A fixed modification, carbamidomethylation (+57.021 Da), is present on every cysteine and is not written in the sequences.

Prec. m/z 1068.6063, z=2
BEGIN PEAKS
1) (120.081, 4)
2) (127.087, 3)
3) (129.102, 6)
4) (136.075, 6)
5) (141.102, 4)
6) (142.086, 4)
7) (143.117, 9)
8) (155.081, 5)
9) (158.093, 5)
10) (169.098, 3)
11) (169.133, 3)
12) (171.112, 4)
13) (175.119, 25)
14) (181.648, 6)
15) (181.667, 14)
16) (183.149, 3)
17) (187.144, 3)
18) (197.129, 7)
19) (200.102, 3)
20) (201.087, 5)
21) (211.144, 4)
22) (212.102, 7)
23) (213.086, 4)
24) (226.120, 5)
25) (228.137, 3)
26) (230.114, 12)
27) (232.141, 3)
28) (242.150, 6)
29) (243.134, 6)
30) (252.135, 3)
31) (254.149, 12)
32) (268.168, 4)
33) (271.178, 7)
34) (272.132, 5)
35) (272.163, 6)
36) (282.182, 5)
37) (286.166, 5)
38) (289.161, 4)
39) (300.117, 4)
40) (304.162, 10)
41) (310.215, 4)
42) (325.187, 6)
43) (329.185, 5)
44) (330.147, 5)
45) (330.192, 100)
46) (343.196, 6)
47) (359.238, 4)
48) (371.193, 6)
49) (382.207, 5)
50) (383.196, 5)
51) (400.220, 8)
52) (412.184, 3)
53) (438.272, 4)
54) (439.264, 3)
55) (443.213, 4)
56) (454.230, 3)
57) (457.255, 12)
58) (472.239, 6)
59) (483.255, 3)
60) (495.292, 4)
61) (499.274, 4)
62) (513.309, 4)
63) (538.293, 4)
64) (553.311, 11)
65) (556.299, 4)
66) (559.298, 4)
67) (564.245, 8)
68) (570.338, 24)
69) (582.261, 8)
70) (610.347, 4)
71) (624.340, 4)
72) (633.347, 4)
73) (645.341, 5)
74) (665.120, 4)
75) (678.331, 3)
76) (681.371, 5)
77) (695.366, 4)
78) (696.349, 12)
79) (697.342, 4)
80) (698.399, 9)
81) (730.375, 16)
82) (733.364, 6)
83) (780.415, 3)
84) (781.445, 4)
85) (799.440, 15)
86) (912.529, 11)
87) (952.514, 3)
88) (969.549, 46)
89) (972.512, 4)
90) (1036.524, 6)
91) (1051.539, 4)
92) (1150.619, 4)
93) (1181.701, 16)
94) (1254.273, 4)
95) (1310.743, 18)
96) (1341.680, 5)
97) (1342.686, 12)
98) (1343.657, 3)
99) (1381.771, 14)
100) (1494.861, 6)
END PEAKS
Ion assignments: a2 at 143.117, y1-NH3 at 158.093, b2 at 171.112, y1 at 175.119, b3-H2O at 254.149, y2-NH3 at 272.132, b3 at 272.163, PAI internal at 282.182, y2 at 289.161, LTQ-H2O internal at 325.187, LTQ internal at 343.196, QIE internal at 371.193, b4-H2O at 382.207, b4-NH3 at 383.196, b4 at 400.220, ELAE internal at 443.213, TQIE internal at 472.239, b5-H2O at 495.292, b5 at 513.309, y5-NH3 at 553.311, y5 at 570.338, b6-H2O at 624.340, y6-NH3 at 681.371, y6 at 698.399, y7-H2O at 781.445, y7 at 799.440, y8 at 912.529, y9-NH3 at 952.514, y9 at 969.549, b11-NH3 at 1150.619, y11 at 1181.701, y12 at 1310.743, y13 at 1381.771, y14 at 1494.861
Call: GLTQIELAELVGLTQPAINR
Chance of being right: 0.99
Mass error: +1.4 ppm | Matched intensity: 42% | Bonds covered: 15 of 19 | Protein match: Transcriptional regulatory protein (Rv2017, O53463) | Observed mass: 2135.198 Da | Residues the ladder does not order: G1-L2, L10-V11, P16-I18

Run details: The sample was sourced from Mycobacterium tuberculosis H37Rv. Protease used: trypsin. MS used: Orbitrap Eclipse.